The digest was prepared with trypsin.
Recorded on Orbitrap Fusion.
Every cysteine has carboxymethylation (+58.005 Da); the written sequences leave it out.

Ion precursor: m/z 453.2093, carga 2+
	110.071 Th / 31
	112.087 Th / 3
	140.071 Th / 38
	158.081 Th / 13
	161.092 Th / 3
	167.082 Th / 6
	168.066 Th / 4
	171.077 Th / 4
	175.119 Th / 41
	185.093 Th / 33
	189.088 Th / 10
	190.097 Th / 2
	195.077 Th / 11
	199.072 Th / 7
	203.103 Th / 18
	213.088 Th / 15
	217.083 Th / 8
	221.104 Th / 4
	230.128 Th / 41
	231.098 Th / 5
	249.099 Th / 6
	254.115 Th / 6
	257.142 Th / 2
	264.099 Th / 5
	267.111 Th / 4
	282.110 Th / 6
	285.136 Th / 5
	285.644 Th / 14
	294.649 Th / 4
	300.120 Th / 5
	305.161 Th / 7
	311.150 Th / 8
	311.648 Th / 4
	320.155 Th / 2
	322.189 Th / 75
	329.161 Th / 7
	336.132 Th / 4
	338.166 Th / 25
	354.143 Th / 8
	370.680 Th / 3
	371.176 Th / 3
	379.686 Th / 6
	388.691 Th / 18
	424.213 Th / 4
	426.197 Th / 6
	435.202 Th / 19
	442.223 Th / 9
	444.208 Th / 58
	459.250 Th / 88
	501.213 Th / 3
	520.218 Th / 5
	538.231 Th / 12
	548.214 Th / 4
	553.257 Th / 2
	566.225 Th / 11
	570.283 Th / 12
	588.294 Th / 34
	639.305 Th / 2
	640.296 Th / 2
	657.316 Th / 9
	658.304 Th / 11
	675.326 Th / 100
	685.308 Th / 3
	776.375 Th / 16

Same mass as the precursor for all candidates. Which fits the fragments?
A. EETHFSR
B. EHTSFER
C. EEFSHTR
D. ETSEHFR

ETSEHFR, labeled D. Count the b and y ions that match: 4 for A, 6 for B, 3 for C and 10 for D.

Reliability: firm, 99%
Assigned peaks: Imm-H (110.07), Imm-R-NH3 (112.09), internal-TS-CO (161.09), internal-TS-H2O (171.08), y1 (175.12), internal-TS (189.09), internal-SE-H2O (199.07), a2 (203.10), b2-H2O (213.09), internal-SE (217.08), b2 (231.10), internal-EH-H2O (249.10), internal-HF-CO (257.14), internal-EH (267.11), internal-HF (285.14), y4-H2O²⁺ (285.64), y4²⁺ (294.65), b3-H2O (300.12), y2-NH3 (305.16), y2 (322.19), y5-H2O²⁺ (329.16), internal-SEH-H2O (336.13), y5²⁺ (338.17), internal-SEH (354.14), y6-H2O²⁺ (379.69), y6²⁺ (388.69), y3-NH3 (442.22), p-H2O²⁺ (444.21), y3 (459.25), internal-SEHF (501.21), b5-H2O (566.23), y4-H2O (570.28), y4 (588.29), y5-H2O (657.32), y5-NH3 (658.30), y5 (675.33), y6 (776.38)